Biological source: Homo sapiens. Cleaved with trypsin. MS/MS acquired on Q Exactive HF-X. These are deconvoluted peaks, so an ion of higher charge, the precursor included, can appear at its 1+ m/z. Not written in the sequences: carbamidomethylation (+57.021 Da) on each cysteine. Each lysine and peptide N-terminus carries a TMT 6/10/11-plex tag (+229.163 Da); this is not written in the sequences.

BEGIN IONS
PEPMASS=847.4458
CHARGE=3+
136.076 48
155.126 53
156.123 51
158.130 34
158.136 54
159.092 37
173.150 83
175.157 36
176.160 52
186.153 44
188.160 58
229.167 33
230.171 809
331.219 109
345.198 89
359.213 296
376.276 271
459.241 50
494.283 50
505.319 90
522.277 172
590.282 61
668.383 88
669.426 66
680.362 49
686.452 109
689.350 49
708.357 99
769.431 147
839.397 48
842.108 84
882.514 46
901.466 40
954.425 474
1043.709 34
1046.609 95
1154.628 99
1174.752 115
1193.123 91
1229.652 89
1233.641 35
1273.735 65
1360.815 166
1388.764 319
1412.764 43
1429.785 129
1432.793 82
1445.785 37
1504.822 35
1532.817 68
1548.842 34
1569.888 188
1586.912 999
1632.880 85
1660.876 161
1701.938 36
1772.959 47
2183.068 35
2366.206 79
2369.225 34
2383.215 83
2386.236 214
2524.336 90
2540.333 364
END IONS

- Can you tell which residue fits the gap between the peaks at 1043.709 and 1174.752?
  The spacing comes out at 131.043. That corresponds to methionine (M), residue mass 131.040.

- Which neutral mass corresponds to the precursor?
  A neutral mass of 2539.316 Da follows from (m/z − 1.00728) × 3.

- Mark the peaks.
  376.276 y1 +K; 686.452 y4 +PGR; 1043.709 y5 +K; 1174.752 y6 +M; 1360.815 y8 +GE; 1586.912 y10 +PE; 1701.938 y11 +D; 359.213 b1 +E; 522.277 b2 +Y; 708.357 b3 +W; 839.397 b4 +M; 954.425 b5 +D; 669.426 y4-NH3; 1569.888 y10-NH3; 331.219 a1; 494.283 a2; 680.362 a3; 2540.333 prec; 901.466 internal-PEGEMK; 136.076 Y immonium; 159.092 W immonium; 230.171 cleaved tag

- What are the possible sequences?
  EYWMDPEGEMKPGRK - firm, 99%

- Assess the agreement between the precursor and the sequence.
  The m/z calculates to 847.4463, so the error is -0.6 ppm.

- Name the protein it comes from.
  Activated RNA polymerase II transcriptional coactivator p15 (SUB1, P53999), residues 87 to 101.